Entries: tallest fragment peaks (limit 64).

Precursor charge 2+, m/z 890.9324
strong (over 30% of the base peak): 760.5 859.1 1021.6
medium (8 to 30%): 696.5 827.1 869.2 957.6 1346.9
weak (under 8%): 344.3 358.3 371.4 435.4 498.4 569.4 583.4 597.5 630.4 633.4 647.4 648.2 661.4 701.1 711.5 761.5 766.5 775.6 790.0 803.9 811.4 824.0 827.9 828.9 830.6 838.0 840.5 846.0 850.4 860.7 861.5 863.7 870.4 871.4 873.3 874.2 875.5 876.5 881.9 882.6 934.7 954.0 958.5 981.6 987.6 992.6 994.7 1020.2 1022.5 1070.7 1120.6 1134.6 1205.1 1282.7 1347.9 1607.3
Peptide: (+229.16)-GM(+15.99)QVNMDIPDM(+15.99)LR
Chance of being right: 99%
Alternative assignments: nothing close
PTMs: a TMT 6/10/11-plex tag on the N-terminus, oxidation on M2 and oxidation on M11
Theoretical neutral mass: 1779.8521 Da
Error: -1.0 ppm
Matched intensity: 33%
Bond coverage: 6 of 12
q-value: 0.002
Taxon: Mus musculus
Measured neutral mass: 1779.850 Da
Ion assignments: 435.4 y(3) +M(+15.99)LR, 647.4 y(5) +PD, 760.5 y(6) +I, 875.5 y(7) +D, 1120.6 y(9) +NM, 661.4 b(4), 775.6 b(5) +N, 1021.6 b(7) +MD, 1134.6 b(8) +I, 1346.9 b(10) +PD, 881.9 precursor-H2O++, 648.2 y(5) M+1, 761.5 y(6) M+1, 876.5 y(7) M+1, 1022.5 b(7) M+1, 1347.9 b(10) M+1

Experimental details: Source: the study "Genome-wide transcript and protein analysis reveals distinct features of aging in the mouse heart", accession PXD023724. Taxon: Mus musculus. Sample conditions: strain: Diversity Outbred; material: heart; mixed in run: 10 mice of ages 6, 12 and 18 months, both sexes. Proteolysis was carried out with trypsin. Spectra from Orbitrap Fusion, fragmentation method CID. Expect fragment mass errors of up to 0.5 m/z.